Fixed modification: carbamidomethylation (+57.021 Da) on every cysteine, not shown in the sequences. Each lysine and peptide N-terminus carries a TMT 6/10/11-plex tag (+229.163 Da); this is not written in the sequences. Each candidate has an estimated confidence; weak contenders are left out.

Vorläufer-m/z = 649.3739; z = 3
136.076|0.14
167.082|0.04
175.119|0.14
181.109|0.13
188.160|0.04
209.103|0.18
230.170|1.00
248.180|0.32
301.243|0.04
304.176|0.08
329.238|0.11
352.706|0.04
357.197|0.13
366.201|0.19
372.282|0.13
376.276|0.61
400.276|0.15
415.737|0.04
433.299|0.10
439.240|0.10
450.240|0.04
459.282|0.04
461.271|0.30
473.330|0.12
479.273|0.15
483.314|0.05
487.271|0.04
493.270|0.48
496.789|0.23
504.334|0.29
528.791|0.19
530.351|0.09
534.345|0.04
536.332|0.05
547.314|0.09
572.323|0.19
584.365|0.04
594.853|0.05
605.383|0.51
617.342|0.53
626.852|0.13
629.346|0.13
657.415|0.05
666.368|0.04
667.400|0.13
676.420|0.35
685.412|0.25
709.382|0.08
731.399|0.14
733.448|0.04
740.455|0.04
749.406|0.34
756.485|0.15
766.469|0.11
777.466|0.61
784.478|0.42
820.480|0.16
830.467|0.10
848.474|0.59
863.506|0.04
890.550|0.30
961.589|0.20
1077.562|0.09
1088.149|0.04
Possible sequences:
#1 GLM[Oxidation]TTVHAITATQK [99%]
Molecular formula: C79[13C]8H150N20[15N]2O25S | Calculated mass: 1945.1072 Da | Error: -3.8 ppm | Explained intensity: 63% | Protein match: Glyceraldehyde-3-phosphate dehydrogenase (GAPDH, P04406) | Species: Homo sapiens | Neutral mass: 1945.100 Da | Peptide ends: one end was not made by the enzyme
Labelled peaks: internal HA-CO (181.109), internal HA (209.103), intact tag (230.170), a2+ (372.282), y1+ (376.276), b2+ (400.276), b3-CH4SO+ (483.314), b7++ (493.270), y2+ (504.334), b8++ (528.791), b3+ (547.314), b4-CH4SO+ (584.365), y3+ (605.383), b10-H2O++ (626.852), y4+ (676.420), b5-CH4SO+ (685.412), b5-H2O+ (731.399), b5+ (749.406), y5+ (777.466), b6-CH4SO+ (784.478), a6+ (820.480), y13++ (830.467), b6+ (848.474), y6+ (890.550), y7+ (961.589)

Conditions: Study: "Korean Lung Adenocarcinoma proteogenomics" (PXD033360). The origin of the sample is Homo sapiens. Sample details: material: lung tissue; clinical group: never-smoker lung adenocarcinoma without EGFR or ALK alteration; extract: tryptic peptides, high-pH reversed-phase fraction, global proteome; fraction: 15. The protease here was trypsin. Measured on Q Exactive (HCD).